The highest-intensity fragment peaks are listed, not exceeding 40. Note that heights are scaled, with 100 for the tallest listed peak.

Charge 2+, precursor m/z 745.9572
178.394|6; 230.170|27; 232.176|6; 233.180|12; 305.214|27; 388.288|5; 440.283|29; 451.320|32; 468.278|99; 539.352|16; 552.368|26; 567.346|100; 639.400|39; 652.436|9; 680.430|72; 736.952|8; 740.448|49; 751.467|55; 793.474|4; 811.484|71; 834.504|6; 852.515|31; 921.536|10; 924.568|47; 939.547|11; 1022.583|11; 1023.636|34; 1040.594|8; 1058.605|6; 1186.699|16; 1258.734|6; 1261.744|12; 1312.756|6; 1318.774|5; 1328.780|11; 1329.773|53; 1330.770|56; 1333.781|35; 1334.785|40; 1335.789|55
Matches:
- [TMTpro]-YVIATSTK[TMTpro] [confident, 99%]
Molecular formula: C56[13C]14H117N11[15N]4O19
Calculated monoisotopic mass: 1489.9001 Da
Order not shown by the fragments: none
Fragment matches:
  567.346 b2
  468.278 b1
  680.430 b3
  811.484 y5
  751.467 b4
  740.448 y4
  924.568 y6
  639.400 y3
  1023.636 y7
  451.320 y1
  852.515 b5
  440.283 a1
  305.214 tag ion
  552.368 y2
  539.352 a2
  939.547 b6
  1022.583 b7-18
  921.536 b6-18
  652.436 a3
  736.952 precursor-18^2+
  1040.594 b7
  834.504 b5-18
  793.474 y5-18

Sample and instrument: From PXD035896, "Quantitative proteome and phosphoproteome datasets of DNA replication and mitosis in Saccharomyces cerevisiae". The origin of the sample is Saccharomyces cerevisiae. The study profiles proteome and phosphoproteome changes during S-phase progression and mitotic arrest in budding yeast. Triplicate cultures were synchronized in G1 with alpha factor and released into fresh medium (harvested at 30 and 40 min, early and late S-phase) or into nocodazole (harvested at 90 min, mitotic arrest). Samples were multiplexed with TMT isobaric tags. The peptides come from proteins digested with trypsin. Peptide fragmentation: HCD.